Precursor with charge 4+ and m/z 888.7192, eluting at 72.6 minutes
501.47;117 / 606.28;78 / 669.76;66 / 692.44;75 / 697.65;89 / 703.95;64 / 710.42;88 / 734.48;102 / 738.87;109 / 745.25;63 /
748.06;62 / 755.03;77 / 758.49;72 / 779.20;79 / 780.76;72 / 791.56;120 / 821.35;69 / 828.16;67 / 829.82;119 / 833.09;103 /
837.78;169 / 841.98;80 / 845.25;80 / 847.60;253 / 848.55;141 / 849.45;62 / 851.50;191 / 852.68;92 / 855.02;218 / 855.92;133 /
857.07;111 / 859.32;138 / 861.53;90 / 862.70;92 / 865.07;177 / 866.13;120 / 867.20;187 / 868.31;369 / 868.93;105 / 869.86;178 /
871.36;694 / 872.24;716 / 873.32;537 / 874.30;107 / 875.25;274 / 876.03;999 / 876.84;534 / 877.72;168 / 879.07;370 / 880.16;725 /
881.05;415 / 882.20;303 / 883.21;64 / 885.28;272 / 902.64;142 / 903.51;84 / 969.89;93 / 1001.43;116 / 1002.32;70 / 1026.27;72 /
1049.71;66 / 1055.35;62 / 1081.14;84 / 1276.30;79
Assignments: 692.44 [y6], 791.56 [y7], 1001.43 [y9], 501.47 [y9^2+], 862.70 [y16^2+], 969.89 [y18^2+], 902.64 [y25^3+], 606.28 [b5], 734.48 [b6], 847.60 [b7], 1276.30 [b23^2+], 848.55 [b7 iso1], 1002.32 [y9 iso1]
Best match: [Carbamyl]-LIQHAQIPPEDSEIITNMAHLGVPIVTDSTLR (prob. 35%) or anything else (prob. 65%)

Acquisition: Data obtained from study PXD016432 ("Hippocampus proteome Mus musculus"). The sample was taken from Mus musculus. Protease for the digest: trypsin. MS2 spectra: HCD, acquired on Orbitrap Fusion ETD. MS2 resolution: low (0.5 m/z tolerance).